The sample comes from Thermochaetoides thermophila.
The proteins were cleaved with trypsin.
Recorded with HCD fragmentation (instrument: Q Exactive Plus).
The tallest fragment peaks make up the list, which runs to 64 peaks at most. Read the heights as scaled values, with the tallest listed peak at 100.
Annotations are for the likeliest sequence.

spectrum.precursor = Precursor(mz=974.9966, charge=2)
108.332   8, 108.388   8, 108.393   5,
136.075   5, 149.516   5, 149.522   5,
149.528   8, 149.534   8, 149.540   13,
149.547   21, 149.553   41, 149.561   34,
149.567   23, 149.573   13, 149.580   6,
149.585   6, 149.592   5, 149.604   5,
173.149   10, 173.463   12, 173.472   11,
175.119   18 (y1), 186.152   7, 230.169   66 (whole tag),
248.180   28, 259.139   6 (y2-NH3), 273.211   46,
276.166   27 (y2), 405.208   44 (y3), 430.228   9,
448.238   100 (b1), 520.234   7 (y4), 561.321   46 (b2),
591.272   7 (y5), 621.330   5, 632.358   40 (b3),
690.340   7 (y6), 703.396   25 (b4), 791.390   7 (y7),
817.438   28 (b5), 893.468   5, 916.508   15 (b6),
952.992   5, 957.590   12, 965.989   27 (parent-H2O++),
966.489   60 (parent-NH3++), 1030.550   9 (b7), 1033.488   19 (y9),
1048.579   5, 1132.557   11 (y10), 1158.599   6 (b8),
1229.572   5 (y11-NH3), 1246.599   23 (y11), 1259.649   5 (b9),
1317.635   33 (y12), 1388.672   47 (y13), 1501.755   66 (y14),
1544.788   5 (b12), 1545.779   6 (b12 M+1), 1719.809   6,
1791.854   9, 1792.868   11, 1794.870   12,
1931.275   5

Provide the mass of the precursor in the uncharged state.
1947.979 Da = 2 × (m/z − 1.00728).

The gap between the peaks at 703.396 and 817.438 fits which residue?
The gap equals 114.042 and corresponds to asparagine (N), which has a residue mass of 114.043.

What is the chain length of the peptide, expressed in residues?
15 residues in total.

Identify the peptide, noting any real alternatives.
[TMT6plex]-W[Dioxidation]LAANVNQTVADETR (confidence 90%)